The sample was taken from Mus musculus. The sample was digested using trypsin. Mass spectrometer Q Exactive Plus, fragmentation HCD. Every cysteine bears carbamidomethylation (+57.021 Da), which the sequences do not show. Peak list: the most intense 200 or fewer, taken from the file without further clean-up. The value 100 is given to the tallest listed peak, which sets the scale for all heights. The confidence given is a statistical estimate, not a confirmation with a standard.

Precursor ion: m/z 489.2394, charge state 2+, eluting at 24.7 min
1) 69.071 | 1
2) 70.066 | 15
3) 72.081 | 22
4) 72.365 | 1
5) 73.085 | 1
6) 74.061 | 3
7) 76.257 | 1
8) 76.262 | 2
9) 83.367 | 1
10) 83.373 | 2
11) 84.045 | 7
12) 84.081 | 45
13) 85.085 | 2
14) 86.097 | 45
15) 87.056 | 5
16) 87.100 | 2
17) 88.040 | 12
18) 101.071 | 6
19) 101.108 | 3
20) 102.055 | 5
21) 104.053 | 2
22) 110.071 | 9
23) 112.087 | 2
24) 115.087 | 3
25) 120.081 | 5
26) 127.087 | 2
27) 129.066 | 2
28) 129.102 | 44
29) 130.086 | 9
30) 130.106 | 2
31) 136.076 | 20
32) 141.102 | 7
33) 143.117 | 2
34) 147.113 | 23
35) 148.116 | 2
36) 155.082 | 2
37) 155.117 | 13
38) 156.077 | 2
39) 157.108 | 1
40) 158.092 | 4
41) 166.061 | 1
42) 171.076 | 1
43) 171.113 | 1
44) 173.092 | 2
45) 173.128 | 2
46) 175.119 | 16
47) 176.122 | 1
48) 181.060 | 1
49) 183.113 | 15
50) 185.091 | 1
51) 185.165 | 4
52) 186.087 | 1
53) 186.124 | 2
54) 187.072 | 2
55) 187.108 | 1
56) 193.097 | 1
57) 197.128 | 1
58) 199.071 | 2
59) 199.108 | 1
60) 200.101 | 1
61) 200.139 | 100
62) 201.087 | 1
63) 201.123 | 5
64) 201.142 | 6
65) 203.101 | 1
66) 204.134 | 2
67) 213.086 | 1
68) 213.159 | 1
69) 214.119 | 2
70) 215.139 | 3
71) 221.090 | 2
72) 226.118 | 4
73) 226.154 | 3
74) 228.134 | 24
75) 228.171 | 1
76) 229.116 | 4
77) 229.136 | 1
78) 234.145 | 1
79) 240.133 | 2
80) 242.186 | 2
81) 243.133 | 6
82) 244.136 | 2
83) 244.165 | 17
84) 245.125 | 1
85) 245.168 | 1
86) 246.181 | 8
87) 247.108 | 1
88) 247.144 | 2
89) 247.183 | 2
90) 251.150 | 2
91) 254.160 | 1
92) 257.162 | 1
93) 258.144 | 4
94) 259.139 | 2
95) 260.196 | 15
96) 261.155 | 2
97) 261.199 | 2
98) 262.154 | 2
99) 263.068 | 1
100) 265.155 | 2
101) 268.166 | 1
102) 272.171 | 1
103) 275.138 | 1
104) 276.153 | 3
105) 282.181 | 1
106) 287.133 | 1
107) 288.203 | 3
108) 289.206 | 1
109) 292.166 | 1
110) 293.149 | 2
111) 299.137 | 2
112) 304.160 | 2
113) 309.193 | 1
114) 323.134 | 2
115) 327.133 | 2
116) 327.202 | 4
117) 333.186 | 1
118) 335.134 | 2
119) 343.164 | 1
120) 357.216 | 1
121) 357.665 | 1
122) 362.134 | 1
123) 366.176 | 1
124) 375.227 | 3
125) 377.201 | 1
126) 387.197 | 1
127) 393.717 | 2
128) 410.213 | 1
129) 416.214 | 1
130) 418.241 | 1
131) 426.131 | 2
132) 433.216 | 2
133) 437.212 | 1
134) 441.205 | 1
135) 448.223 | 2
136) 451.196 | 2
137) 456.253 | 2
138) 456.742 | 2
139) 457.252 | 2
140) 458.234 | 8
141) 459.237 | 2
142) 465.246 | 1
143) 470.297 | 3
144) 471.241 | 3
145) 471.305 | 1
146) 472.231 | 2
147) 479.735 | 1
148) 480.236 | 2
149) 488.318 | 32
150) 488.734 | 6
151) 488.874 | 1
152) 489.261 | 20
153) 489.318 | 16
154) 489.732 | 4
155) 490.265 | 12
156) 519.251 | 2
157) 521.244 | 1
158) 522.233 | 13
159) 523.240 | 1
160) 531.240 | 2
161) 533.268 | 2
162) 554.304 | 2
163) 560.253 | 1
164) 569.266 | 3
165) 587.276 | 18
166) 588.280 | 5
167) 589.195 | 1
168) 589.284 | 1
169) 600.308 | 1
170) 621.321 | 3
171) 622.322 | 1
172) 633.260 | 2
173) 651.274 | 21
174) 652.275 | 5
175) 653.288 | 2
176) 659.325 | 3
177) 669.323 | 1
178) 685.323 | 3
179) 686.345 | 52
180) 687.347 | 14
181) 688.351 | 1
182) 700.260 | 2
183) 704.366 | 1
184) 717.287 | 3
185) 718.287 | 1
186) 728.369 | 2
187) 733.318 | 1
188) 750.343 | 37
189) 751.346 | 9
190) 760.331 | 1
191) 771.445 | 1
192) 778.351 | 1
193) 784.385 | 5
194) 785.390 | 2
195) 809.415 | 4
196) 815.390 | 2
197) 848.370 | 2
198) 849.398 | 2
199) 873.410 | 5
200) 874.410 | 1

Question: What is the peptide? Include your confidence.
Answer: NIVEAM[+15.9949]ER (prob. 99%)

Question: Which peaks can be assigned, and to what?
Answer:
- 72.08: imm. V
- 73.09: imm. V isotope
- 84.05: imm. E-H2O
- 86.10: imm. L/I
- 87.06: a1
- 87.10: imm. L/I isotope
- 102.06: imm. E
- 104.05: imm. M
- 112.09: imm. R-NH3
- 157.11: y1-H2O
- 158.09: y1-NH3
- 175.12: y1
- 176.12: y1 isotope
- 200.14: a2
- 201.14: a2 isotope
- 228.13: b2
- 229.14: b2 isotope
- 287.13: y2-NH3
- 304.16: y2
- 309.19: b3-H2O
- 327.20: b3
- 387.20: y3-CH4SO
- 451.20: y3
- 458.23: y4-CH4SO
- 459.24: y4-CH4SO isotope
- 480.24: parent-H2O++
- 522.23: y4
- 523.24: y4 isotope
- 587.28: y5-CH4SO
- 588.28: y5-CH4SO isotope
- 589.28: y5-CH4SO 2nd isotope
- 633.26: y5-H2O
- 651.27: y5
- 652.28: y5 isotope
- 686.35: y6-CH4SO
- 687.35: y6-CH4SO isotope
- 688.35: y6-CH4SO 2nd isotope
- 733.32: y6-NH3
- 750.34: y6
- 751.35: y6 isotope